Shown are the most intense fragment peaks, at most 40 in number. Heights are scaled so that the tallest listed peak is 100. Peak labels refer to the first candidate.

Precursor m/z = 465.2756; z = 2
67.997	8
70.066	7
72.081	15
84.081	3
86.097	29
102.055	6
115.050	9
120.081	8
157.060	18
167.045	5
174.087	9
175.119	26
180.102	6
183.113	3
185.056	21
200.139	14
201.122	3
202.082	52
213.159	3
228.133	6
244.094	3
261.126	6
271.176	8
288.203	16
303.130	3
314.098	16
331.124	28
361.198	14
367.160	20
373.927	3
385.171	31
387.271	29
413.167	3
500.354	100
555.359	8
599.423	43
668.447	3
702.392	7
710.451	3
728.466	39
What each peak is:
| m/z | ion |
|---|---|
| 72.081 | immonium V |
| 86.097 | immonium L/I |
| 102.055 | immonium E |
| 174.087 | a2 |
| 175.119 | y1 |
| 185.056 | b2-17 |
| 202.082 | b2 |
| 213.159 | int(VL) |
| 244.094 | int(NE) |
| 271.176 | y2-17 |
| 288.203 | y2 |
| 303.130 | a3 |
| 314.098 | b3-17 |
| 331.124 | b3 |
| 387.271 | y3 |
| 413.167 | b4-17 |
| 500.354 | y4 |
| 599.423 | y5 |
| 710.451 | y6-18 |
| 728.466 | y6 |
Candidate: SNEVLVLR
Conf.: 0.99
Elemental formula: C40H72N12O13
Explained intensity: 72%
Bonds covered: 6 of 7
Protein: Small ribosomal subunit protein RACK1 (ASC1, P38011)
Neutral mass: 928.537 Da
Stretches of unproven order: S1-N2

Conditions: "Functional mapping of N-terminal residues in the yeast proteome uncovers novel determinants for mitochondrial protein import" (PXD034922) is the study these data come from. The specimen is from Saccharomyces cerevisiae. Recorded for this sample: strain: BY4741; material: cells; genotype: ARD1-protein A tagged; treatment: bait Ard1p (NatA); extract: IgG affinity purification of translating ribosomes (sel-TRAP). Proteolysis: trypsin. Data were collected with HCD fragmentation on Q Exactive.